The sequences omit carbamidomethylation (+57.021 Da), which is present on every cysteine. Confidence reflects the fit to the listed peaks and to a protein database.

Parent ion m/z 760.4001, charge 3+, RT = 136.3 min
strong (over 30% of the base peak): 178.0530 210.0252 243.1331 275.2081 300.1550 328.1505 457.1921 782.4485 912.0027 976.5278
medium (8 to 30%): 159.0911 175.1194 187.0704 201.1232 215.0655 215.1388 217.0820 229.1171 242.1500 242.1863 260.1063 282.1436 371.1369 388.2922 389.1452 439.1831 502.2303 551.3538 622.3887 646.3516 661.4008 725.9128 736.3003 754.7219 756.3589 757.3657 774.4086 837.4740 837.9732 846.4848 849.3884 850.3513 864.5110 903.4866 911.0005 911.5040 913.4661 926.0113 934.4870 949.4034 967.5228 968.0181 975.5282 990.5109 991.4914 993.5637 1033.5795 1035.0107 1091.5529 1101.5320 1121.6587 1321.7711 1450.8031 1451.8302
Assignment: (+27.99)-ADLEMQIESLKEELAYLKK - 80%
Observed mass: 2278.178 Da
Assignments:
ion	m/z
a(2)	187.07
int. SL	201.12
b(2)	215.07
int. LE-CO	215.14
int. ES	217.08
int. DL	229.12
int. QI	242.15
int. LK	242.19
int. LE	243.13
int. MQ	260.11
y(2)	275.21
a(3)	300.16
b(3)	328.15
y(3)	388.29
b(4)-H2O	439.18
b(4)	457.19
int. LEMQ	502.23
y(4)	551.35
y(5)	622.39
y(12)^2	725.91
parent-NH3^3	754.72
y(13)^2	782.45
y(14)-H2O^2	837.47
y(14)-NH3^2	837.97
y(14)^2	846.48
y(7)	864.51
y(15)-NH3^2	903.49
y(15)^2	912.00
y(16)-H2O^2	967.52
y(16)-NH3^2	968.02
y(16)^2	976.53
y(8)	993.56
y(9)	1121.66
y(11)	1321.77
y(12)	1450.80

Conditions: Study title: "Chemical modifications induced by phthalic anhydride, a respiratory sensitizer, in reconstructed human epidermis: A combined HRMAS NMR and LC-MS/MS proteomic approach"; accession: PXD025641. The sample was taken from Homo sapiens. Recorded for this sample: material: reconstructed human epidermis. The digest was prepared with trypsin. The mass spectrometer was Q Exactive HF.